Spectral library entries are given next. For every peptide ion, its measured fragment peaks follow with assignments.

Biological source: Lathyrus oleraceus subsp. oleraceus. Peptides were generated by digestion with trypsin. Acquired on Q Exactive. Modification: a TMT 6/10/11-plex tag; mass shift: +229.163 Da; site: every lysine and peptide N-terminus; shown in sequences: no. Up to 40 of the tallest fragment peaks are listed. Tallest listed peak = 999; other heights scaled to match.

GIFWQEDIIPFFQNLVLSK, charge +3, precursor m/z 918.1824
110.072	74	?
120.081	234	F immonium
136.076	77	?
159.092	87	W immonium
207.124	113	?
217.133	208	internal PF-CO
230.170	469	tag ion
235.119	146	?
245.129	184	internal PF
253.248	642	?
255.256	601	?
257.262	467	?
259.268	330	?
276.134	73	internal FQ
287.192	97	b1
372.281	77	a2
376.276	425	y1
400.275	212	b2
415.251	90	?
463.307	481	y2
489.359	98	?
513.774	80	?
546.289	235	?
547.344	426	b3
576.392	361	y3
617.270	69	?
675.460	248	y4
693.360	437	?
723.463	86	?
733.425	206	b4
792.427	568	?
861.484	120	b5
990.521	76	b6
1105.552	999	b7
1218.634	210	b8
1332.723	68	?
1688.515	70	?
1722.797	74	?
1876.119	72	?
2273.764	99	?
Assignment confidence: fairly confident, 90%

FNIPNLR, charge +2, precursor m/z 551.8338
110.072	91	?
112.087	87	R-NH3 immonium
116.071	65	?
120.081	108	F immonium
158.092	132	y1-NH3
175.119	482	y1
186.153	87	?
200.139	88	?
212.103	312	?
230.170	764	tag ion
248.181	167	?
253.242	812	?
253.254	811	?
255.249	714	?
255.261	396	?
257.255	410	?
257.268	326	?
261.269	265	?
271.177	80	y2-NH3
288.203	73	y2
325.187	176	internal NIP
349.243	88	a1
376.276	87	?
377.238	228	b1
385.219	99	y3-NH3
463.286	140	a2
465.245	97	?
482.272	379	y4-NH3
491.282	999	b2
499.299	266	y4
576.371	371	a3
604.366	566	b3
673.317	126	?
726.424	110	y6
815.458	199	b5
873.494	112	?
944.530	70	?
945.530	235	?
947.538	529	?
1102.658	611	p
Assignment confidence: confident, 98%

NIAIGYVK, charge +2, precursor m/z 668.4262
110.072	80	?
136.076	28	Y immonium
173.150	45	?
176.159	17	?
186.153	55	?
188.159	22	?
230.170	504	tag ion
230.182	23	?
253.250	999	?
255.250	649	?
257.258	381	?
259.265	277	?
274.215	17	?
315.259	24	?
316.218	77	a1
344.213	385	b1
345.197	19	?
376.253	24	?
376.276	248	y1
429.302	125	a2
457.297	250	b2
475.344	89	y2
500.339	49	a3
528.334	341	b3
545.418	24	?
597.323	26	?
613.423	36	a4
638.405	34	y3
641.418	90	b4
662.340	18	?
695.430	208	y4
698.440	131	b5
808.513	79	y5
833.514	32	?
861.504	73	b6
879.549	33	y6
922.557	25	?
1181.725	40	?
1229.261	25	?
1335.836	188	p
Assignment confidence: confident, 99%

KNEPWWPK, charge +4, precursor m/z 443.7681
132.081	136	?
142.065	34	?
159.092	957	W immonium
169.076	42	?
170.060	69	?
173.150	50	?
187.087	81	?
230.170	318	tag ion
253.249	699	?
255.251	509	?
256.144	29	?
257.261	299	?
259.268	155	?
271.123	112	?
283.123	56	?
331.218	51	?
376.276	401	y1
401.262	30	?
472.800	35	?
473.329	999	y2
558.345	47	?
559.434	64	a1
568.327	35	?
586.339	108	?
587.429	52	b1
647.397	40	?
673.475	91	a2
675.393	46	?
701.472	234	b2
744.425	85	?
770.443	33	?
772.455	59	?
802.520	589	a3
830.512	680	b3
883.575	62	?
927.575	591	b4
930.531	58	?
984.587	34	?
1085.651	731	a5
1113.647	103	b5
Assignment confidence: confident, 99%